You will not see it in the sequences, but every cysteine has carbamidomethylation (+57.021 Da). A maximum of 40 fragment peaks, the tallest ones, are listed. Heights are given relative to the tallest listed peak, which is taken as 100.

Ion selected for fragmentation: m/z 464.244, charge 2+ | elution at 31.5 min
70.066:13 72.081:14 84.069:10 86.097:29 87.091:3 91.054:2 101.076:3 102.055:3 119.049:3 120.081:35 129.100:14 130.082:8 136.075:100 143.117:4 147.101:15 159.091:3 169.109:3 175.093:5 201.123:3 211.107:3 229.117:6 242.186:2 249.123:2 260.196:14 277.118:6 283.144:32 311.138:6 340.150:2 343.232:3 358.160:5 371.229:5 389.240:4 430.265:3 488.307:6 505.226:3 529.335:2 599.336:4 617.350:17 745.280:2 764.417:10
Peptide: YFEVELK
Posterior probability: 80%
Could also be: YFEVEIK (prob. 15%)
Precursor neutral mass: 926.473 Da
Fragment annotation for the leading candidate: imm(V) = 72.081, imm(L/I) = 86.097, imm(E) = 102.055, imm(F) = 120.081, y1-H2O = 129.100, imm(Y) = 136.075, internal EV-CO = 201.123, internal EV-H2O = 211.107, internal EV = 229.117, y2-H2O = 242.186, internal FE-CO = 249.123, y2 = 260.196, internal FE = 277.118, a2 = 283.144, b2 = 311.138, internal EVE-H2O = 340.150, internal EVE = 358.160, y3-H2O = 371.229, y3 = 389.240, y4 = 488.307, internal FEVE = 505.226, y5-H2O = 599.336, y5 = 617.350, y6 = 764.417

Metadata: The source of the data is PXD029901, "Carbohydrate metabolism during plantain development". The sample was obtained from Musa AAB Group. The sample: material: fruit pulp; extract: phenol extraction, ammonium acetate precipitation, tryptic digest. The protease used was trypsin. Tandem mass spectra were obtained on Q Exactive.